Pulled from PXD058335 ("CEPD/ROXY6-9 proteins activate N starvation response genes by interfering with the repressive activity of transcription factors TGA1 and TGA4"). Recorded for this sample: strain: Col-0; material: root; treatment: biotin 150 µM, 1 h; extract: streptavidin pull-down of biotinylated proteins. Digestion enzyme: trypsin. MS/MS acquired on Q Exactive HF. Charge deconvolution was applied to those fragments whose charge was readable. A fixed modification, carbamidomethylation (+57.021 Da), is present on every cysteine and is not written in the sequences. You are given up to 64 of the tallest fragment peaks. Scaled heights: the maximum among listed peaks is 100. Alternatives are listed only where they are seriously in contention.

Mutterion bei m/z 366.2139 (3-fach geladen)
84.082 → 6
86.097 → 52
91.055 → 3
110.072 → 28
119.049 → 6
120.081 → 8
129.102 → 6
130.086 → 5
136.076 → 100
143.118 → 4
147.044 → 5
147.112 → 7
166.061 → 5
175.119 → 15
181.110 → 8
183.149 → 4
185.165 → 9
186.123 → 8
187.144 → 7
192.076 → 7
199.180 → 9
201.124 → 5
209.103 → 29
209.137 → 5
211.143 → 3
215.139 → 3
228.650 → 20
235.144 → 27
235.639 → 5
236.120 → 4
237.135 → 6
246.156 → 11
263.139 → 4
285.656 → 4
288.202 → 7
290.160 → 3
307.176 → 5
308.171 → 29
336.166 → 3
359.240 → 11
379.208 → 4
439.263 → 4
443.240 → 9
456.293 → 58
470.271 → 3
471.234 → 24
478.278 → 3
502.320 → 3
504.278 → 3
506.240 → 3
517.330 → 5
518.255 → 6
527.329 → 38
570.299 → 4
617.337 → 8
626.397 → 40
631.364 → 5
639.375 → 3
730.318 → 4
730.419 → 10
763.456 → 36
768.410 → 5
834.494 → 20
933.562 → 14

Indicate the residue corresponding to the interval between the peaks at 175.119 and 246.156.
Delta = 71.037; match: alanine (A) (residue mass 71.037).

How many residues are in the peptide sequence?
It has 10 residues.

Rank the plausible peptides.
YVAHVAPLAR
Certainty: 99%

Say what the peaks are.
| m/z | ion |
|---|---|
| 175.119 | y1+ +R |
| 246.156 | y2+ +A |
| 359.240 | y3+ +L |
| 456.293 | y4+ +P |
| 228.650 | y4++ |
| 527.329 | y5+ +A |
| 626.397 | y6+ +V |
| 763.456 | y7+ +H |
| 834.494 | y8+ +A |
| 933.562 | y9+ +V |
| 263.139 | b2+ +YV |
| 471.234 | b4+ +AH |
| 236.120 | b4++ |
| 570.299 | b5+ +V |
| 285.656 | b5++ |
| 439.263 | y4-NH3+ |
| 235.144 | a2+ |
| 443.240 | a4+ |
| 181.110 | int(AH-CO) |
| 183.149 | int(PL-CO) |
| 209.103 | int(AH) |
| 211.143 | int(PL) |
| 237.135 | int(HV) |
| 308.171 | int(VAH) |
| 379.208 | int(AHVA) |
| 86.097 | immonium L/I |
| 110.072 | immonium H |
| 136.076 | immonium Y |